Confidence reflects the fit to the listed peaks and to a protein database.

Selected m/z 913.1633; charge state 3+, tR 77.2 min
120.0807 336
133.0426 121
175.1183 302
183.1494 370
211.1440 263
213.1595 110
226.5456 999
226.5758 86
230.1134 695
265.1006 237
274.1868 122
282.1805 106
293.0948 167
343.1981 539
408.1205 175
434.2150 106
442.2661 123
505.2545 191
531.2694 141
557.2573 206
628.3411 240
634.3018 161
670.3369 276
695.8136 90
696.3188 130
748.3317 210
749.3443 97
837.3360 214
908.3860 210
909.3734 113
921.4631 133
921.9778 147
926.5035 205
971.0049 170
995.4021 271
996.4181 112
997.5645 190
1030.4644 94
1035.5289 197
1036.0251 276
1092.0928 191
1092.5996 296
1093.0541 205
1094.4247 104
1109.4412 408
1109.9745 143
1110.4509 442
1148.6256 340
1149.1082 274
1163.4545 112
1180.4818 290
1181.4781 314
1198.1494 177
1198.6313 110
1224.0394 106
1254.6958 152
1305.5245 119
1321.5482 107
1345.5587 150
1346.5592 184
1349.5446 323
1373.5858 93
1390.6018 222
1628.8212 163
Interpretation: TQLVLLEVNVSGEETKAGLQPEQVR, probability 0.90
Elemental formula: C118H201N33O41 | Calculated monoisotopic mass: 2736.4658 Da | Cleavages seen: 11 of 24 | Protein match: Pyridoxal phosphate homeostasis protein (Ferpe_0394, H9UAJ1) | Organism: Fervidobacterium pennivorans | Measured neutral mass: 2736.468 Da | Stretches of unproven order: T1-Q2, N9-V10, S11-A17, G18-Q20, P21-Q23
Marked peaks:
175.1183	y1
230.1134	b2
274.1868	y2
343.1981	b3
442.2661	b4
628.3411	y5
921.4631	y17^2
926.5035	y8
971.0049	y18^2
1035.5289	y19^2
1036.0251	y19^2 iso1
1198.1494	y22^2
1254.6958	y23^2
1628.8212	y15

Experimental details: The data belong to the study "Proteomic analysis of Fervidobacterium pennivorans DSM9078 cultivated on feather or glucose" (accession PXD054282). Sample from Fervidobacterium pennivorans DSM 9078. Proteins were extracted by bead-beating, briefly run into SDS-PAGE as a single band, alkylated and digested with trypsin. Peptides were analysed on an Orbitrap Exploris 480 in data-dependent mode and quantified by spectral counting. Sample details: strain: DSM 9078; genome: CP003260. The peptides result from digestion with trypsin. Acquisition instrument: Orbitrap Exploris 480.